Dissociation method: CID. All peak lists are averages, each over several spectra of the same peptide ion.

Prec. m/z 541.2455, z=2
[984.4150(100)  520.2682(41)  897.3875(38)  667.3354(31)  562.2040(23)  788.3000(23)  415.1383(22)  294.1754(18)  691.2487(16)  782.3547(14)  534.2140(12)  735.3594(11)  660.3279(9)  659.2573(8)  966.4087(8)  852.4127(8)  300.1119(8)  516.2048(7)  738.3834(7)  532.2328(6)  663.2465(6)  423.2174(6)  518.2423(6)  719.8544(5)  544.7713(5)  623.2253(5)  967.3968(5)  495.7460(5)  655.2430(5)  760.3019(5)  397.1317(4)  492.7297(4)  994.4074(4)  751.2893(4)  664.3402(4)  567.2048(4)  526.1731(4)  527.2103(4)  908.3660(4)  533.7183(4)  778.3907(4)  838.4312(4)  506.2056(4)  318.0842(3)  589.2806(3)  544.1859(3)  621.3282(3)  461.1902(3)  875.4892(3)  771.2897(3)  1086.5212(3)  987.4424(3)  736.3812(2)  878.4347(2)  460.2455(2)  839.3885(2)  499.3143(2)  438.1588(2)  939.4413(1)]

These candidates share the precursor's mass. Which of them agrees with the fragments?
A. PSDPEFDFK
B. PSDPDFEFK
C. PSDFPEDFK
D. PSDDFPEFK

Answer: D, PSDDFPEFK.

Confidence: secure, 99%
Ions assigned: 294.1754 (y_2+); 300.1119 (b_3+); 318.0842 (internal SDD); 397.1317 (b_4-H2O+); 415.1383 (b_4+); 423.2174 (y_3+); 520.2682 (y_4+); 532.2328 (precursor-H2O++); 534.2140 (a_5+); 544.1859 (b_5-H2O+); 562.2040 (b_5+); 659.2573 (b_6+); 667.3354 (y_5+); 760.3019 (a_7+); 782.3547 (y_6+); 788.3000 (b_7+); 897.3875 (y_7+); 966.4087 (y_8-H2O+); 967.3968 (y_8-NH3+); 984.4150 (y_8+)